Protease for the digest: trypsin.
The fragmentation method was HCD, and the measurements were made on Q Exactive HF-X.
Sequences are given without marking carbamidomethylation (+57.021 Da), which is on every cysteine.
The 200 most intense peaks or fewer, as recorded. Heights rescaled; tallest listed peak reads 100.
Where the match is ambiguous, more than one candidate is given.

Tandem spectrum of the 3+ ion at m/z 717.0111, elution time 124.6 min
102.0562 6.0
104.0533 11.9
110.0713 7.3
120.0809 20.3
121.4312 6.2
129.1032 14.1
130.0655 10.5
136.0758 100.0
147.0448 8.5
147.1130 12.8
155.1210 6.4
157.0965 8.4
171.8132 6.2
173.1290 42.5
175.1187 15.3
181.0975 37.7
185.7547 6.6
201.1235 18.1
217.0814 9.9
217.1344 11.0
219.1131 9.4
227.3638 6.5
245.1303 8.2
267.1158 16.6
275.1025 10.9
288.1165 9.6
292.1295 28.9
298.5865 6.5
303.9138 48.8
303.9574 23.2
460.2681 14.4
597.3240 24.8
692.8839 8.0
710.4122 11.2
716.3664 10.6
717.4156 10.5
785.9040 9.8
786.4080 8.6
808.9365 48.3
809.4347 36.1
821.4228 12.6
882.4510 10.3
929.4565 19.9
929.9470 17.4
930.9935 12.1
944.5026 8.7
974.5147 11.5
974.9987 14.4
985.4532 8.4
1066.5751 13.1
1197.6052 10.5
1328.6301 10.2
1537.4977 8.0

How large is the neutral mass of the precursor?
(m/z − 1.00728) × 3 = 2148.011 Da.

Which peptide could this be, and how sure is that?
- YQSEAIEMMDQIIHWVR | confident, 99%

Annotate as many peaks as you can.
m/z 102.0562: imm(E)
m/z 104.0533: imm(M)
m/z 110.0713: imm(H)
m/z 136.0758: imm(Y)
m/z 175.1187: y1
m/z 275.1025: b2-NH3
m/z 292.1295: b2
m/z 460.2681: y3
m/z 597.3240: y4
m/z 710.4122: y5
m/z 785.9040: y12++
m/z 786.4080: y12++ isotope
m/z 821.4228: y13++
m/z 929.4565: y15++
m/z 1066.5751: y8
m/z 1197.6052: y9

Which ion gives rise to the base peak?
Assignment for m/z 136.0758: imm(Y), i.e. the immonium ion of tyrosine.